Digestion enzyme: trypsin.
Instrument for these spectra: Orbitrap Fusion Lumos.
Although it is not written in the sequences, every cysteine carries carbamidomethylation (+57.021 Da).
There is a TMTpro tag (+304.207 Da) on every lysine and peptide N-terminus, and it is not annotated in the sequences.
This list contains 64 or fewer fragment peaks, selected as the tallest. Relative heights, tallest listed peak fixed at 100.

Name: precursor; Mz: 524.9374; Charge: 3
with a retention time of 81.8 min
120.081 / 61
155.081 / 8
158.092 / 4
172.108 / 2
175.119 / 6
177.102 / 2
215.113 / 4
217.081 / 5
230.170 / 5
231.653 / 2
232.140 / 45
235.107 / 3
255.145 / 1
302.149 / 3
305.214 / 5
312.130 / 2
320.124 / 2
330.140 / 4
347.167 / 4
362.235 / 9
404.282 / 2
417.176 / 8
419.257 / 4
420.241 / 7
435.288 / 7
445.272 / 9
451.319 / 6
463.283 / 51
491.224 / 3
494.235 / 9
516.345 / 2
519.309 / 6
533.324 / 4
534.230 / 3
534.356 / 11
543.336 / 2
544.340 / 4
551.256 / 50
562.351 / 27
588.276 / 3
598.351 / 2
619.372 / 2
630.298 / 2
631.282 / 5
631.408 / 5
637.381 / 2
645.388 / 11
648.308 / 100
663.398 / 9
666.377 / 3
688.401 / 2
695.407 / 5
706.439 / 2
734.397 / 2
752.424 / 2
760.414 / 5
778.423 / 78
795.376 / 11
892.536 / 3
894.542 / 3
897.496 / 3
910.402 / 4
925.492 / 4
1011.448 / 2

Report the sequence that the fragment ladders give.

The neutral mass of the precursor (m/z 524.9374, 3+) is 1571.790 Da.

y series, read from the C-terminus, starting from water plus a proton (19.018):
y1 175.119: +156.101 = R
y2 232.140: +57.021 = G
y3 347.167: +115.027 = D
y4 494.235: +147.068 = F
y5 551.256: +57.021 = G
y6 648.308: +97.052 = P
y7 795.376: +147.068 = F
y8 910.402: +115.026 = D
y9 1011.448: +101.046 = T
Gap from the last y ion to MH+: 561.35 = tentatively R + T, after taking off the terminal +304.21, order unknown

b ladder from the N-terminus, baseline proton = 1.007:
b1 362.235: +361.228 = G with the terminal +304.21
b2 463.283: +101.048 = T
b3 562.351: +99.068 = V
b4 663.398: +101.047 = T
b5 778.423: +115.025 = D
b6 925.492: +147.069 = F

The peptide assignment is GTVTDFPGFDGR, for which the calculated mass is 1571.790 Da.

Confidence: high, 99%
Ions assigned: 120.081: imm(F) | 155.081: int(PG) | 158.092: y1-NH3+ | 175.119: y1+ | 215.113: y2-NH3+ | 217.081: int(TD) | 232.140: y2+ | 302.149: int(FPG) | 305.214: intact tag | 320.124: int(GFD) | 330.140: y3-NH3+ | 347.167: y3+ | 362.235: b1+ | 417.176: int(DFPG) | 435.288: a2+ | 445.272: b2-H2O+ | 463.283: b2+ | 494.235: y4+ | 534.230: y5-NH3+ | 534.356: a3+ | 544.340: b3-H2O+ | 551.256: y5+ | 562.351: b3+ | 630.298: y6-H2O+ | 631.282: y6-NH3+ | 645.388: b4-H2O+ | 648.308: y6+ | 663.398: b4+ | 760.414: b5-H2O+ | 778.423: b5+ | 795.376: y7+ | 897.496: a6+ | 910.402: y8+ | 925.492: b6+ | 1011.448: y9+